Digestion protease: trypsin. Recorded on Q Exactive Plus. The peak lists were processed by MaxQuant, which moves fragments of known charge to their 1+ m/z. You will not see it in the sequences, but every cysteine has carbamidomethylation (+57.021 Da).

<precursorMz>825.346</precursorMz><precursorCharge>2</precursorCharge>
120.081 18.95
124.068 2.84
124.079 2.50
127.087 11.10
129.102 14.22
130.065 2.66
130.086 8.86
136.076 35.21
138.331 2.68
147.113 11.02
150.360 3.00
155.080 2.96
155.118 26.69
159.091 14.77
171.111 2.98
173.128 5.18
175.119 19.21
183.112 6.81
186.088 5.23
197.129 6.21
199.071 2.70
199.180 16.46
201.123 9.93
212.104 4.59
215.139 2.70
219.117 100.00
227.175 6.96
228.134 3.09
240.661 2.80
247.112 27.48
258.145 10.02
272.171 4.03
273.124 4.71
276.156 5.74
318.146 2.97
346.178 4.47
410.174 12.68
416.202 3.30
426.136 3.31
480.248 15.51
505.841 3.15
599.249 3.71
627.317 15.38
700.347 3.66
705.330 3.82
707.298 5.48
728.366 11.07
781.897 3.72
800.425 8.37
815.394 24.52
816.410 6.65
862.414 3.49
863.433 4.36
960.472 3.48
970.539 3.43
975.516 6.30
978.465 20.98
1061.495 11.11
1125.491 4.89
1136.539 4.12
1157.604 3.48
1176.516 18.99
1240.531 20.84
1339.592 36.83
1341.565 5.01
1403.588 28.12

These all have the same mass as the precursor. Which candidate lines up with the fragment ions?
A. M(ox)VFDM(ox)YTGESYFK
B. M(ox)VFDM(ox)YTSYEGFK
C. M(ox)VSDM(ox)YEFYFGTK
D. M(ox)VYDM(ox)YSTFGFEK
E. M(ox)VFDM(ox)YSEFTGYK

Choose D, M(ox)VYDM(ox)YSTFGFEK. Matching b and y ions: 4 for A, 5 for B, 3 for C, 12 for D and 4 for E.

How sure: 0.99
Interpreted peaks: imm. F 120.08 | y1-18 129.10 | y1-17 130.09 | imm. Y 136.08 | y1 147.11 | b2-64 183.11 | a2 219.12 | b2 247.11 | y2-18 258.15 | y2 276.16 | b3-64 346.18 | b3 410.17 | int. YDM(ox) 426.14 | y4 480.25 | y5 627.32 | y6 728.37 | y7 815.39 | y8 978.47 | y9-64 1061.50 | y9 1125.49 | y10-64 1176.52 | y10 1240.53 | y11-64 1339.59 | y11 1403.59